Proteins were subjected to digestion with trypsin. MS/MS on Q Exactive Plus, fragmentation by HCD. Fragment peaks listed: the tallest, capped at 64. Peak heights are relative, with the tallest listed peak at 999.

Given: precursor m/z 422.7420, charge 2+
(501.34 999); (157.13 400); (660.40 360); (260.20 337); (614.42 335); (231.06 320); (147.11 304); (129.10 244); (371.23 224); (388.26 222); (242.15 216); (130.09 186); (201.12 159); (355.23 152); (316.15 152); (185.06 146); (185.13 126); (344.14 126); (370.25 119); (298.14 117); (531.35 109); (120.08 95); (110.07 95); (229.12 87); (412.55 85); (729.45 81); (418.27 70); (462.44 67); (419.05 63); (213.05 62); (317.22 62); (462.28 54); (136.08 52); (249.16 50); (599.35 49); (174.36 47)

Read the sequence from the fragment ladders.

Precursor (2+) at m/z 422.7420: neutral mass 843.469 Da.

Start at 19.018 (water plus a proton) and follow the y series from the C-terminus:
y1 147.11: +128.09 = K
y2 260.20: +113.09 = L/I
y3 388.26: +128.06 = Q
y4 501.34: +113.08 = L/I
y5 614.42: +113.08 = L/I
y6 729.45: +115.03 = D
How far from the last y ion to MH+? 115.03 = D

The b series is read from the N-terminus and starts from a proton (1.007):
b2 231.06: +230.05 = a mass that would fit D + D
b3 344.14: +113.08 = L/I

The matching sequence is DDLLQLK, which has a calculated mass of 843.470 Da. Caveat: nothing in these steps tells L from I.

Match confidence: confident
Annotated peaks:
147.11	y1
260.20	y2
388.26	y3
501.34	y4
614.42	y5
729.45	y6
231.06	b2
344.14	b3
129.10	y1-H2O
130.09	y1-NH3
370.25	y3-H2O
371.23	y3-NH3
213.05	b2-H2O
316.15	a3
201.12	DL-CO internal
229.12	DL internal
242.15	LQ internal
355.23	LLQ internal